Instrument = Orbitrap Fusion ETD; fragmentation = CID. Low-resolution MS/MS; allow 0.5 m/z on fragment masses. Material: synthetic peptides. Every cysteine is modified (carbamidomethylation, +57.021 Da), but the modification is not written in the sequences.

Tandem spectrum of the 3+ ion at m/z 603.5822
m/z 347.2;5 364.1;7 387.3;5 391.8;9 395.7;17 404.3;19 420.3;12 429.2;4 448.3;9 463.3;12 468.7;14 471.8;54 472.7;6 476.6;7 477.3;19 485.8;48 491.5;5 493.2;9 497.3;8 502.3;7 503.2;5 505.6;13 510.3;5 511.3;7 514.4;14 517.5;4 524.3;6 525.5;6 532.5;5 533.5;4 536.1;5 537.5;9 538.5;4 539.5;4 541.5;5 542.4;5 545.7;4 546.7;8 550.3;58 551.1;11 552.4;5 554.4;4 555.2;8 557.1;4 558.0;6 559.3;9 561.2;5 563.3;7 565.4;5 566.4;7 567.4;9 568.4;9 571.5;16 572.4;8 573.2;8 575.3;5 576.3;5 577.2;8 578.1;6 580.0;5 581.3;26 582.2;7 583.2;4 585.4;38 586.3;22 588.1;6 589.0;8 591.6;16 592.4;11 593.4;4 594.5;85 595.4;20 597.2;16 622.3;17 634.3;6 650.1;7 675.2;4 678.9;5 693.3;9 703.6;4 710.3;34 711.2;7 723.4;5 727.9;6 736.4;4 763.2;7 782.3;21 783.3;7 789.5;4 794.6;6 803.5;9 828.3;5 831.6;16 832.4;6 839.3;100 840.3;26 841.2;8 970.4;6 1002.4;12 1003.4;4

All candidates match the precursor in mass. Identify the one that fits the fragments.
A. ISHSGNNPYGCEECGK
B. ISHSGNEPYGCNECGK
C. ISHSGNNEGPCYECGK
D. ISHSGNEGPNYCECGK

Answer: A

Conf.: 99%
Peak annotations: 364.1: y(3); 391.8: y(6)^2+; 404.3: b(8)^2+; 420.3: y(7)^2+; 485.8: b(9)^2+; 493.2: y(4); 514.4: b(10)^2+; 550.3: y(9)^2+; 585.4: b(11)-H2O^2+; 594.5: b(11)^2+; 622.3: y(5); 710.3: b(7); 711.2: b(7) M+1; 782.3: y(6); 783.3: y(6) M+1; 803.5: b(14)^2+; 839.3: y(7); 840.3: y(7) M+1; 970.4: b(9); 1002.4: y(8); 1003.4: y(8) M+1